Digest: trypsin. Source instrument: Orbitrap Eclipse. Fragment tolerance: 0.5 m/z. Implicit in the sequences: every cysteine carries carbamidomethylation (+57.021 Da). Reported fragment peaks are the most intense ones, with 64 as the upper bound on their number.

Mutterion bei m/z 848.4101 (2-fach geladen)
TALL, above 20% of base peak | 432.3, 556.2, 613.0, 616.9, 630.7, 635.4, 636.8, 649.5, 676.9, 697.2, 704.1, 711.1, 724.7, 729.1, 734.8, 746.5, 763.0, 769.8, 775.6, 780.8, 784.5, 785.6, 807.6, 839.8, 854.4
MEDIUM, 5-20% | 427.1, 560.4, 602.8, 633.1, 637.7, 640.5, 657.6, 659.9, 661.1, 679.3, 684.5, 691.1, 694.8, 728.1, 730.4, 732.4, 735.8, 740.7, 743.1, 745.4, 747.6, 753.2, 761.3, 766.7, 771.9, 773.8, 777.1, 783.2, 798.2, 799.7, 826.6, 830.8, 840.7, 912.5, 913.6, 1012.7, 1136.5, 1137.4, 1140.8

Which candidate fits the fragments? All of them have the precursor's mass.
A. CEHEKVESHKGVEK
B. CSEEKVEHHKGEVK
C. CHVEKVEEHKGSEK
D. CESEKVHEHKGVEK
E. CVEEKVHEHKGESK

Choice A, CEHEKVESHKGVEK. Matched b and y ions by option: 19 for A, 9 for B, 3 for C, 11 for D and 2 for E.

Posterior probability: 99%
Labelled peaks: 427.1 b3 | 432.3 y4 | 556.2 b4 | 560.4 y5 | 704.1 y12^2 | 775.6 b13^2 | 783.2 b6 | 784.5 y7 | 785.6 y7 isotope | 839.8 prec-H2O^2 | 912.5 b7 | 913.6 y8 | 1012.7 y9 | 1136.5 b9 | 1140.8 y10